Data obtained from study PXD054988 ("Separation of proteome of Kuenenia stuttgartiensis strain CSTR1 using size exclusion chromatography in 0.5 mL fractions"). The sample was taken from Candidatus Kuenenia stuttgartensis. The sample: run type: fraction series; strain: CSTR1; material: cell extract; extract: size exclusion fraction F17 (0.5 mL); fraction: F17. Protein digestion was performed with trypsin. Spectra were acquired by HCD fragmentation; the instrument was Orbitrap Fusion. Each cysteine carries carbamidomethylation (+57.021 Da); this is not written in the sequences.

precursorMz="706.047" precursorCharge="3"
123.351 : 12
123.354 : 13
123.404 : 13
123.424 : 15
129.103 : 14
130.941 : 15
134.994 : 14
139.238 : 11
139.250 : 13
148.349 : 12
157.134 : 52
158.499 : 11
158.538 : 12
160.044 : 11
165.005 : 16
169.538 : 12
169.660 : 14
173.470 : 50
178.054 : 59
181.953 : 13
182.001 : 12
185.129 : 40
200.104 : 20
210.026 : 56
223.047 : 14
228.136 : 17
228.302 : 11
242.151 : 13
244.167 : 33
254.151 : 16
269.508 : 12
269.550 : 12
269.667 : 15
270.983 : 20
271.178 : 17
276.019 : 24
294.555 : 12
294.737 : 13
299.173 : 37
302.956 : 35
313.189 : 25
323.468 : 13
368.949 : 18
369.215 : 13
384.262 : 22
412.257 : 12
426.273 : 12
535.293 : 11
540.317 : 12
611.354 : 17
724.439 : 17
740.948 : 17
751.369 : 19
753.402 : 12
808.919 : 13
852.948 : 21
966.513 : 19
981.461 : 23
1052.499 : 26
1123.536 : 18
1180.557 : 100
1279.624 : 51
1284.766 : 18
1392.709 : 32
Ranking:
1) LAGGIAQILVGAATESEMKEK [0.99]
Modified residues: none | Monoisotopic mass: 2115.1246 Da | Matched intensity: 49% | Bond coverage: 13 of 20 | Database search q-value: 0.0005 | Stretches of unproven order: L1-A2, A6-Q7, T14-E15, S16-E17, M18-K21
Peak identities:
y11: 1180.557
a2: 157.134
y12: 1279.624
b2: 185.129
b4: 299.173
y13: 1392.709
y9: 1052.499
IAQ internal: 313.189
y8: 981.461
a5: 384.262
y16²⁺: 852.948
GAA internal: 200.104
y19²⁺: 966.513
y6: 751.369
y10: 1123.536
a4: 271.178
GGI internal: 228.136
b8: 724.439
b7: 611.354
y1-H2O: 129.103
y15-NH3²⁺: 808.919
b3: 242.151
y14²⁺: 753.402
IAQI internal: 426.273
b5: 412.257
y4: 535.293